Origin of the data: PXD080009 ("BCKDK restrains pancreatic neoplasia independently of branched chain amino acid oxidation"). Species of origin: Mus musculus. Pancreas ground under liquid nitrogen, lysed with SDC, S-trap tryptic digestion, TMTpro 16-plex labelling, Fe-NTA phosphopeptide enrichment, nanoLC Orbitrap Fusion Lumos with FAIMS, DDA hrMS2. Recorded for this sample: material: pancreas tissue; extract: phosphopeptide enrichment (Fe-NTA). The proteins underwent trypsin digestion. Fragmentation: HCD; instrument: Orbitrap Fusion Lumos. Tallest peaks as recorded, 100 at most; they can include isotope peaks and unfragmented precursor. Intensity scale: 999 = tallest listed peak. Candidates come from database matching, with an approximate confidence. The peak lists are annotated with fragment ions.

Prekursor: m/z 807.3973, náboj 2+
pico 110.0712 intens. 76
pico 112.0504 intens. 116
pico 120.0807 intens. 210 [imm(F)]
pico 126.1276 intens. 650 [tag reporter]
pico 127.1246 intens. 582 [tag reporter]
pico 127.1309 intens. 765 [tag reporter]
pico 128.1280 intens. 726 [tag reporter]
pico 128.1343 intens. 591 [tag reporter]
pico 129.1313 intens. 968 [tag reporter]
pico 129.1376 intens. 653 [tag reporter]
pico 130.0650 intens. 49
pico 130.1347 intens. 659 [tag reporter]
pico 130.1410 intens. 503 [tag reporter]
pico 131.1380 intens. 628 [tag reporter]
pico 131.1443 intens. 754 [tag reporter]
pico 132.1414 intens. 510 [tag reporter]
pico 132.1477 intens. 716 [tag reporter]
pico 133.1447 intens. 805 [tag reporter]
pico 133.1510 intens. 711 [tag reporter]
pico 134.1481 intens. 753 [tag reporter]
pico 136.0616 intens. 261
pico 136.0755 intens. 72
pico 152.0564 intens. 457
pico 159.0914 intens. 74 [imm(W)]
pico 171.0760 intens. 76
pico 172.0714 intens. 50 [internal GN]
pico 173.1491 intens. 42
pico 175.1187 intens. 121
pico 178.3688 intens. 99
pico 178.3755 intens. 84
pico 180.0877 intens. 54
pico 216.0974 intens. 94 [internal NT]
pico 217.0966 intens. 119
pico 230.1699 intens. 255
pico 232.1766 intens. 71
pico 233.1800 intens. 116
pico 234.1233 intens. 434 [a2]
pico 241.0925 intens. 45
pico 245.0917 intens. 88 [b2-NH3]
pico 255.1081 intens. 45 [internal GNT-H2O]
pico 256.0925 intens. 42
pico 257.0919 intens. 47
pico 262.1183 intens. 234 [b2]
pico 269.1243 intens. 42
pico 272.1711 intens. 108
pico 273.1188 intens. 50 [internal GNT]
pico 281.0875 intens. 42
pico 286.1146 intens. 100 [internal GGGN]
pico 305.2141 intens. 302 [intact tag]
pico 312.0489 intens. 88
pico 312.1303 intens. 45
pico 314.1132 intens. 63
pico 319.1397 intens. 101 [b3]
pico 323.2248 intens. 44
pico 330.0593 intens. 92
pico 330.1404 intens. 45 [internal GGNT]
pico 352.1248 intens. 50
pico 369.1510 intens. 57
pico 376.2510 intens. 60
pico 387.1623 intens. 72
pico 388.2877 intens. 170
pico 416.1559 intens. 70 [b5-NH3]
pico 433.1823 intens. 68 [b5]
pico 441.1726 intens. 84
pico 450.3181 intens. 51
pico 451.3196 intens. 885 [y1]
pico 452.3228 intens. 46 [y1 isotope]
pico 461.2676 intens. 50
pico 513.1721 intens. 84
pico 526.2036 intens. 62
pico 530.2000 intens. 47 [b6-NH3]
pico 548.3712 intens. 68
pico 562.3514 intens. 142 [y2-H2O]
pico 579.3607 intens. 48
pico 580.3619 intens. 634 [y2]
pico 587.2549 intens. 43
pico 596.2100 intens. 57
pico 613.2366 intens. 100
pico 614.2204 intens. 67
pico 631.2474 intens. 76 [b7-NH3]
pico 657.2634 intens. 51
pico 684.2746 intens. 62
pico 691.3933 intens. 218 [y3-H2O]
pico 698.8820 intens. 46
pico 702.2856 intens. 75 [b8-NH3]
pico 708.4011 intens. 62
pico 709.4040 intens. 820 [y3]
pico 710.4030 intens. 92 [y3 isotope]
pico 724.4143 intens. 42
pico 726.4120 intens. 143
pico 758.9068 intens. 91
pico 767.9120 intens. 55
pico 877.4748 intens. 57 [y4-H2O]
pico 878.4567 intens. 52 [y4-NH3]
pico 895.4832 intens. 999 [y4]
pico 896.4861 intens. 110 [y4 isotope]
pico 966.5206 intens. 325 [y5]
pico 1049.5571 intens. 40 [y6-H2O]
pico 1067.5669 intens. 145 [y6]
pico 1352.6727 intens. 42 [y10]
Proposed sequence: NFGGGNTAWEEK[+304.2071] (99%)
Modified residues: a TMTpro tag on K12
Elemental formula: C65[13C]7H105N17[15N]2O23
Calculated monoisotopic mass: 1612.7806 Da
Precursor mass error: -0.4 ppm
Matched intensity: 80%
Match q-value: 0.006
Protein: Protein disulfide isomerase Creld2 (Creld2, Q9CYA0)
Species: Mus musculus